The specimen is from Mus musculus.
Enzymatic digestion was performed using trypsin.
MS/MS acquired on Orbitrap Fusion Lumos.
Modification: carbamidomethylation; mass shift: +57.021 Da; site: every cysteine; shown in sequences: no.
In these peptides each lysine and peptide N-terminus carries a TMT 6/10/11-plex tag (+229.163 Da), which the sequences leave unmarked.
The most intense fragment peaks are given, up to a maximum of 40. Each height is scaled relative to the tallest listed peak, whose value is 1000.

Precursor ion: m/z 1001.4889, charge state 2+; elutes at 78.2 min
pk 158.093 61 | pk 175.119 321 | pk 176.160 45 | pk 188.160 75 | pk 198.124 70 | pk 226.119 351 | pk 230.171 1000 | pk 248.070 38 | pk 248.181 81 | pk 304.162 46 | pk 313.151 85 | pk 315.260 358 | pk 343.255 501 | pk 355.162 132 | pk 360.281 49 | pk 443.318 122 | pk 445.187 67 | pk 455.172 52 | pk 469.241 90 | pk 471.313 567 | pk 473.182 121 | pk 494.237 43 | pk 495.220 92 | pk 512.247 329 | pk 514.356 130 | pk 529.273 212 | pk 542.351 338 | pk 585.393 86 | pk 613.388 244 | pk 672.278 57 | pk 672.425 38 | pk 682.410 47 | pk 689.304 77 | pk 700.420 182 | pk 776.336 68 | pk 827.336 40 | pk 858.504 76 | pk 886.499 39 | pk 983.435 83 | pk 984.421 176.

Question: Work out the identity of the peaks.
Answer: 158.09 [y1-NH3], 175.12 [y1], 198.12 [int. PQ-CO], 226.12 [int. PQ], 230.17 [tag ion], 248.07 [int. SC], 304.16 [y2], 313.15 [int. PQS], 315.26 [a1], 343.26 [b1], 355.16 [int. PQE], 443.32 [a2], 471.31 [b2], 473.18 [int. PQSC], 512.25 [y4-NH3], 514.36 [a3], 529.27 [y4], 542.35 [b3], 585.39 [a4], 613.39 [b4], 672.28 [y5-NH3], 672.43 [a5], 682.41 [b5-H2O], 689.30 [y5], 700.42 [b5], 776.34 [y6], 858.50 [a6], 886.50 [b6], 983.44 [y8-H2O], 984.42 [y8-NH3]

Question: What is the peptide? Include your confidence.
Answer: LQAASWDPQSCPQER (confidence 99%)

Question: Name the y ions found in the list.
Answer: y1, y2, y4, y5 and y6.

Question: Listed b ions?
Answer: b1, b2, b3, b4, b5 and b6.

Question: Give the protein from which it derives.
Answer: Membrane protein MLC1 (Mlc1, Q8VHK5), residues 340 to 354.